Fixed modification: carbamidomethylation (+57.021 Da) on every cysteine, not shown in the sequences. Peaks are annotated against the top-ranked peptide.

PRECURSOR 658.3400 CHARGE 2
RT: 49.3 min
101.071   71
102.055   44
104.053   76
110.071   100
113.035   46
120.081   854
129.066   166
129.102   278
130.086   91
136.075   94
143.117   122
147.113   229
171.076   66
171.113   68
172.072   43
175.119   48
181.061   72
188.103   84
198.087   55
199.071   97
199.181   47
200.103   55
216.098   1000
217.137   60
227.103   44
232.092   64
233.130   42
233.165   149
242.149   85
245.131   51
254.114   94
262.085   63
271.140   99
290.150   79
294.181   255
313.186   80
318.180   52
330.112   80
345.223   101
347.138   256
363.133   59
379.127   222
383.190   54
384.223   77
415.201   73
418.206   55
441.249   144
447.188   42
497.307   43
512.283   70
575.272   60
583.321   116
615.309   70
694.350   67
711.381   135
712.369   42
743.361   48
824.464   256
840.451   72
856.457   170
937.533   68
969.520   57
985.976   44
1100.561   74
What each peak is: y1 = 147.113; y2 = 294.181; y3 = 441.249; y4 = 512.283; y5 = 583.321; y6 = 711.381; y7 = 824.464; b2 = 216.098; b3 = 379.127; y1-H2O = 129.102; y1-NH3 = 130.086; y6-NH3 = 694.350; b2-H2O = 198.087; b2-NH3 = 199.071; a2 = 188.103; int QA = 200.103; int LQ = 242.149; int QAA = 271.140; int AAF = 290.150; int LQA = 313.186; int LQAA = 384.223; int QAAF = 418.206; imm. Q = 101.071; imm. M = 104.053; imm. F = 120.081
Likeliest peptide: TNM(+31.99)ILQAAFFK
Probability: 0.80
Observed mass: 1314.665 Da

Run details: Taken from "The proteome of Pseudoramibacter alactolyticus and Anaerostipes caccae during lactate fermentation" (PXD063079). Organisms in this study: Anaerostipes caccae and Pseudoramibacter alactolyticus. The sample: material: cells; time: mid-exponential phase. The digest was prepared with trypsin. The peptide ions were fragmented by HCD; the mass spectrometer was Q Exactive.